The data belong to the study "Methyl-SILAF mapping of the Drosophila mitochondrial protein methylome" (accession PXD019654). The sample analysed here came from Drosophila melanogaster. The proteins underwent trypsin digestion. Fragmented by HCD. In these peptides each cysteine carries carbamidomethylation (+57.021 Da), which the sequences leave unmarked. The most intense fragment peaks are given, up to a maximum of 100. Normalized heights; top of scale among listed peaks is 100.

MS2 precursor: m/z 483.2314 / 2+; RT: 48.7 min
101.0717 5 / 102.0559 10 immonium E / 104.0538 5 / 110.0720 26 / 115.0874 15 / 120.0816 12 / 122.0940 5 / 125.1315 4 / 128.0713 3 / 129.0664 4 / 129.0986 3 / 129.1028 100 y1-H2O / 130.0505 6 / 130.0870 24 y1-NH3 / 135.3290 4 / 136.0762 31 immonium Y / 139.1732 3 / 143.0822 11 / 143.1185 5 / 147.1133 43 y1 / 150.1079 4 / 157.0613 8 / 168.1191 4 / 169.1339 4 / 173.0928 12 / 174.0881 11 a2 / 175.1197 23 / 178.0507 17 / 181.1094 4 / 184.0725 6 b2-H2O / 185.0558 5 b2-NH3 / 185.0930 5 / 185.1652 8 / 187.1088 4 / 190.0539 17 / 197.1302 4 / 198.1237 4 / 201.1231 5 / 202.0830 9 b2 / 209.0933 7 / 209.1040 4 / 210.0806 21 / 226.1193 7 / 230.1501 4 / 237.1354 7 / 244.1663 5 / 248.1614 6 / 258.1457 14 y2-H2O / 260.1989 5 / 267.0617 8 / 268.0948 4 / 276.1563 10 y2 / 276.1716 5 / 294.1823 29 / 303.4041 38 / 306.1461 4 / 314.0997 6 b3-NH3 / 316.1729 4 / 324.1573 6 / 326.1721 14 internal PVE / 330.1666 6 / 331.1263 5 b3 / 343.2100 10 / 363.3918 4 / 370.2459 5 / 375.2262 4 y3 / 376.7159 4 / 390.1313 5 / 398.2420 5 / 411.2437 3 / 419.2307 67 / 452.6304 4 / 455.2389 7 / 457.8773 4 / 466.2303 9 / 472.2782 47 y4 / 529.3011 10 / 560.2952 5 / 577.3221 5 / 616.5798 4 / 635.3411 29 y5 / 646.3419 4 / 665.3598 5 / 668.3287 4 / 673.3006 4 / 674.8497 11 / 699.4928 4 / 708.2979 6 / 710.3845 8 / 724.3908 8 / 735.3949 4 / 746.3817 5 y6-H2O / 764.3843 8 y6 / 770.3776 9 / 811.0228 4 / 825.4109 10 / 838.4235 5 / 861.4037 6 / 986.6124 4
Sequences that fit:
1. NSEYPVEK [90%]
Theoretical neutral mass: 964.4502 Da; Error: -2.0 ppm; Explained intensity: 37%; Cleavages seen: 6 of 7; Source protein: Medium-chain specific acyl-CoA dehydrogenase, mitochondrial (Mcad, Q9VSA3); Measured neutral mass: 964.448 Da